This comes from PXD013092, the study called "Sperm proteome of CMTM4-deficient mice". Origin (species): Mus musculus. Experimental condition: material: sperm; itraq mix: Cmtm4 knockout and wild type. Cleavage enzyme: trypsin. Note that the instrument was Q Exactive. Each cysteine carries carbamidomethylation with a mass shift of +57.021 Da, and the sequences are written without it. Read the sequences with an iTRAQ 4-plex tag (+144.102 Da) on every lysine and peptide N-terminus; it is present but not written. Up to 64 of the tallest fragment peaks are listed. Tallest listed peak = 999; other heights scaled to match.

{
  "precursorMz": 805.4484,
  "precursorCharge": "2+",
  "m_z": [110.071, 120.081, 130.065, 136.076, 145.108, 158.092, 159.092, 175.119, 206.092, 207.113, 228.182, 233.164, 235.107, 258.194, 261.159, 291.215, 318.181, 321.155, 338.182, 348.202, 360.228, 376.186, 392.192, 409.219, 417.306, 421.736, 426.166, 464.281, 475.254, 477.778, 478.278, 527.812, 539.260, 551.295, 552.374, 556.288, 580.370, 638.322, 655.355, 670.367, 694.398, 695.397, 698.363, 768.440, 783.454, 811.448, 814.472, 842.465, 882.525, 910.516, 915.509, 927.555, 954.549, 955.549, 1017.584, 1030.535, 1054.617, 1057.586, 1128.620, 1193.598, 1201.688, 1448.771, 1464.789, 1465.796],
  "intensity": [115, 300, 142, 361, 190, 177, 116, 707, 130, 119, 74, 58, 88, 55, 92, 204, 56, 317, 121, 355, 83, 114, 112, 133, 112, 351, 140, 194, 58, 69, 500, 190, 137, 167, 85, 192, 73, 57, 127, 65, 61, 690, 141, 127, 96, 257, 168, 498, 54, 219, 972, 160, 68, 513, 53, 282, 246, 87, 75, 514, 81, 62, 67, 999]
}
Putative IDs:
1. KYDFLVFAYR	almost certain, 99%
Modified residues: only the fixed ones | Molecular formula: C74[13C]6H116N16[15N]2O17 | Monoisotopic mass: 1608.8908 Da | Mass error: -5.3 ppm | Bonds covered: 9 of 9 | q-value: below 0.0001 | Taxon: Mus musculus | Precursor neutral mass: 1608.882 Da | Order taken from the database: none
Peak annotations:
mz,ion
175.12,y1
338.18,y2
409.22,y3
556.29,y4
655.36,y5
768.44,y6
915.51,y7
1030.54,y8
1193.60,y9
417.31,b1
580.37,b2
695.40,b3
842.47,b4
955.55,b5
478.28,b5++
1054.62,b6
527.81,b6++
1201.69,b7
158.09,y1-NH3
321.16,y2-NH3
392.19,y3-NH3
539.26,y4-NH3
552.37,a2
814.47,a4
927.56,a5
207.11,internal AY-CO
233.16,internal FL-CO
235.11,internal AY
261.16,internal FL
318.18,internal VFA
360.23,internal FLV
376.19,internal DFL
426.17,internal YDF
475.25,internal DFLV
120.08,imm(F)
136.08,imm(Y)
145.11,whole tag